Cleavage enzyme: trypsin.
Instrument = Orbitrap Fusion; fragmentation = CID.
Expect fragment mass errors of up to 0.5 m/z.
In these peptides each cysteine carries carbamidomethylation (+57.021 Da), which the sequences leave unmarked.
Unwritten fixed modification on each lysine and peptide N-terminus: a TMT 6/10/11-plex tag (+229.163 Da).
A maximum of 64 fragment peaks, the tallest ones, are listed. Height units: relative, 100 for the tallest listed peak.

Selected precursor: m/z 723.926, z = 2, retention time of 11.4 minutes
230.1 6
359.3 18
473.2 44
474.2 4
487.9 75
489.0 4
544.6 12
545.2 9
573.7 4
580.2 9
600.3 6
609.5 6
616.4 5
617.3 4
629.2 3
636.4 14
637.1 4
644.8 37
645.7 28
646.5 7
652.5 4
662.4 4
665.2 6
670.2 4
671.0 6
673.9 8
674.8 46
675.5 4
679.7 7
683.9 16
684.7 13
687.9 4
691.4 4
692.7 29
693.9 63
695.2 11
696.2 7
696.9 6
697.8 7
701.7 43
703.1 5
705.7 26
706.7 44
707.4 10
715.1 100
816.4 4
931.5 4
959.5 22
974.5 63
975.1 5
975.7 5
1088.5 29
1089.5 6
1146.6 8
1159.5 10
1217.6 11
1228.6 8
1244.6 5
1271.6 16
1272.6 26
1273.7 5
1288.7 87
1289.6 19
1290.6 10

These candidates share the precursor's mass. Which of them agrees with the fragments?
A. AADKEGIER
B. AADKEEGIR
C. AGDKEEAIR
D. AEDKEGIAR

C

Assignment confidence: confident, 99%
Peak labels: 359.3: y3; 974.5: y6; 1146.6: y8; 573.7: y8^2; 473.2: b3; 959.5: b5; 1088.5: b6; 1159.5: b7; 580.2: b7^2; 1272.6: b8; 600.3: y5-NH3; 931.5: a5; 1244.6: a8; 487.9: y6^2 or y4; 545.2: y7^2 or b6^2; 715.1: precursor-H2O^2; 474.2: b3+i; 1273.7: b8+i